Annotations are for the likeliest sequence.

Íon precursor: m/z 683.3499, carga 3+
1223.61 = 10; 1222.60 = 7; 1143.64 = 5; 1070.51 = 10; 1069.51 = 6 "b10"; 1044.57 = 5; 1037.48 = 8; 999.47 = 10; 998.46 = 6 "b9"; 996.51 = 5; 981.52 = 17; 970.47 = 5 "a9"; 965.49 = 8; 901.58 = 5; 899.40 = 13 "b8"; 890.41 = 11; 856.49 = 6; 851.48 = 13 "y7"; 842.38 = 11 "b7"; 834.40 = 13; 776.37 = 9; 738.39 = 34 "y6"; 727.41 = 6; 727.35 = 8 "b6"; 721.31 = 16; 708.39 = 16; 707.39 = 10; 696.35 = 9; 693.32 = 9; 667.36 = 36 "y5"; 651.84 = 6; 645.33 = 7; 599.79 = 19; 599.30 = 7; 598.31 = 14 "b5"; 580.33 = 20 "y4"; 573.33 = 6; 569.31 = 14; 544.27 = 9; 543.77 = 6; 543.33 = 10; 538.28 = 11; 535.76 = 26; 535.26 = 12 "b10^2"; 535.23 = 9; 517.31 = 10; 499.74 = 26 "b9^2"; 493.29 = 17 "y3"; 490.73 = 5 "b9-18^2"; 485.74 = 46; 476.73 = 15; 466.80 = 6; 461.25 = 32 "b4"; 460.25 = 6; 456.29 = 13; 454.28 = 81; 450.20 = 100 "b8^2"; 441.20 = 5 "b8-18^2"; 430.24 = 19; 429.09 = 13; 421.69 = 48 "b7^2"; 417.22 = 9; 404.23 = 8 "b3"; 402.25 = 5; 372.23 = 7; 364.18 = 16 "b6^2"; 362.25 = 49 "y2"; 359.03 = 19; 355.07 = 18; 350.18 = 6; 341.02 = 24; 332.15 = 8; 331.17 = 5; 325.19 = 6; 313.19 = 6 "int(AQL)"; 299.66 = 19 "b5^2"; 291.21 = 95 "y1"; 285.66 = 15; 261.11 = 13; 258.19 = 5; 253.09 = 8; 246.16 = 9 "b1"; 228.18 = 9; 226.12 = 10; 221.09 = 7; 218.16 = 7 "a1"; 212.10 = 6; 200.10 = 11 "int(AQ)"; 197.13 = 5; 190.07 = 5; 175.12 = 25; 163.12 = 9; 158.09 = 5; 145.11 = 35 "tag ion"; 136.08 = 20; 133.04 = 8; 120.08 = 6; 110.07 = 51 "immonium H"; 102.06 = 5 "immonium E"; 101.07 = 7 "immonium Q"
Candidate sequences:
1. (itraq4)-TSAGHEDGVAQLASSMAK(itraq4) (99%)
Molecular formula: C79[13C]6H142N24[15N]2O30S | Theoretical neutral mass: 2047.0248 Da | Precursor error: +1.5 ppm | Share of listed intensity explained: 48% | Protein: Maestro heat-like repeat-containing protein family member 1 (Mroh1, E0CZ22) | Position in protein: 1296-1313 | Protein's organism: Mus musculus

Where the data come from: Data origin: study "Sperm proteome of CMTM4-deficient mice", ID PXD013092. The biological source of the sample is Mus musculus. Sample conditions: material: sperm; itraq mix: Cmtm4 knockout and wild type. Cleaved with trypsin. Run on Q Exactive.